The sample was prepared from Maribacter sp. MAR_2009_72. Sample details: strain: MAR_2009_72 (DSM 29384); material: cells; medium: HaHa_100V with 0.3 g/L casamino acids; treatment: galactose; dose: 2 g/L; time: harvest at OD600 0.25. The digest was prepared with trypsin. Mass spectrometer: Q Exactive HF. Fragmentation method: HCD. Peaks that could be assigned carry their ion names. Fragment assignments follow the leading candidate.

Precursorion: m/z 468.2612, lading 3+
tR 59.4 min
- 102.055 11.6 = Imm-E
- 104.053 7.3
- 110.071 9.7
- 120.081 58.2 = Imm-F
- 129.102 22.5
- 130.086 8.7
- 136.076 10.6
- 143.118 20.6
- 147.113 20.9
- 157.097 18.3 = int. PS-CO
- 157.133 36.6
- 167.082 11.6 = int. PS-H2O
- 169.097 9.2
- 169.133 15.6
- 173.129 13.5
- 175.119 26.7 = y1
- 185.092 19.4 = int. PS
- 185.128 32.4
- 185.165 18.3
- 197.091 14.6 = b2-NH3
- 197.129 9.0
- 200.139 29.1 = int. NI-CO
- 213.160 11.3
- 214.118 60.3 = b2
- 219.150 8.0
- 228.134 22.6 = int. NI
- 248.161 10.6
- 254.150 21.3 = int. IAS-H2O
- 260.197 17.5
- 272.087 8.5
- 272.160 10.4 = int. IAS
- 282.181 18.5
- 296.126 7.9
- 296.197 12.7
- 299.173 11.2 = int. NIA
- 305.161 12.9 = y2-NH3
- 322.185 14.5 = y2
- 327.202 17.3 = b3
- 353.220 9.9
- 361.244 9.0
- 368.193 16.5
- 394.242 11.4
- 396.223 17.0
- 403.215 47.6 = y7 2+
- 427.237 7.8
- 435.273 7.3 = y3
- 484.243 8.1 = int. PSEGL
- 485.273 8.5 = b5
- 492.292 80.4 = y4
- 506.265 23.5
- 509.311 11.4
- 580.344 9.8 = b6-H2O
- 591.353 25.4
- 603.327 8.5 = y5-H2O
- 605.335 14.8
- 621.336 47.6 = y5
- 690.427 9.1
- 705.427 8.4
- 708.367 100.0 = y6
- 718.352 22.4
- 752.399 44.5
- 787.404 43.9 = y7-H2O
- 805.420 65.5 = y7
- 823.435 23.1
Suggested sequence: VNIASIPSEGLFR, probability 0.50; else VNIASIPSEGIFR, probability 0.50
The I/L forms fit the peaks equally well.
Probable second peptide in the scan: LAFVMDLK, 2+, precursor 468.76. Ions: y1 147.113, b2 185.128, y2 260.197, y4 506.265, y5 605.335, y6 752.399, y7 823.435